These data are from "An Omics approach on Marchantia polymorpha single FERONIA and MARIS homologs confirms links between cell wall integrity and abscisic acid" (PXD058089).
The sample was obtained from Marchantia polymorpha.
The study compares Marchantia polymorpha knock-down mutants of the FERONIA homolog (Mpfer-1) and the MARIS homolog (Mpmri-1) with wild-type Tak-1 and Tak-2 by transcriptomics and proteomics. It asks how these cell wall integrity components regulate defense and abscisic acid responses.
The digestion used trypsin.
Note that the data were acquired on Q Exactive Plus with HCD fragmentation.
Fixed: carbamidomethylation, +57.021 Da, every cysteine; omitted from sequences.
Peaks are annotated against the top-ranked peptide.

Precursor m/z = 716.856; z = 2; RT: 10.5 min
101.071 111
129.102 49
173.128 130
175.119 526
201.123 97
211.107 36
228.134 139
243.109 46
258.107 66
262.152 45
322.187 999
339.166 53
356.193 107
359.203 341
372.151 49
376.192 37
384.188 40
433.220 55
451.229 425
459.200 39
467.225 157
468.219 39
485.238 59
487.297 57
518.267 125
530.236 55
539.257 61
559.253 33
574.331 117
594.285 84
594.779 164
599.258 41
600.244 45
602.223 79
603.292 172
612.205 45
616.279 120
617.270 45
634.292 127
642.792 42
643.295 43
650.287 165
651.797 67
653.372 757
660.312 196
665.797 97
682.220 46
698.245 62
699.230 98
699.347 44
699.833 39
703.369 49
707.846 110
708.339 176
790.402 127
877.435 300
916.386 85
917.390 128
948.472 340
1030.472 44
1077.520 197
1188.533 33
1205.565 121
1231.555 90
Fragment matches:
175.119 → y1 +R
262.152 → y2 +S
359.203 → y3 +P
487.297 → y4 +K
574.331 → y5 +S
703.369 → y6 +E
790.402 → y7 +S
877.435 → y8 +S
948.472 → y9 +A
1077.520 → y10 +E
539.257 → y10^2
1205.565 → y11 +Q
603.292 → y11^2
660.312 → y12^2 +N
228.134 → b2 +LN
356.193 → b3 +Q
485.238 → b4 +E
643.295 → b6 +AS
1188.533 → y11-NH3
594.285 → y11-H2O^2
594.779 → y11-NH3^2
651.797 → y12-NH3^2
211.107 → b2-NH3
339.166 → b3-NH3
467.225 → b4-H2O
707.846 → parent-H2O^2
708.339 → parent-NH3^2
243.109 → NQ internal
258.107 → QE internal
372.151 → NQE internal
101.071 → Imm-Q
What it could be:
- LNQEASSESKPSR (0.99)
Modified residues: none
Molecular formula: C57H97N19O24
Theoretical neutral mass: 1431.6954 Da
Cleavages seen: 12 of 12
Measured neutral mass: 1431.697 Da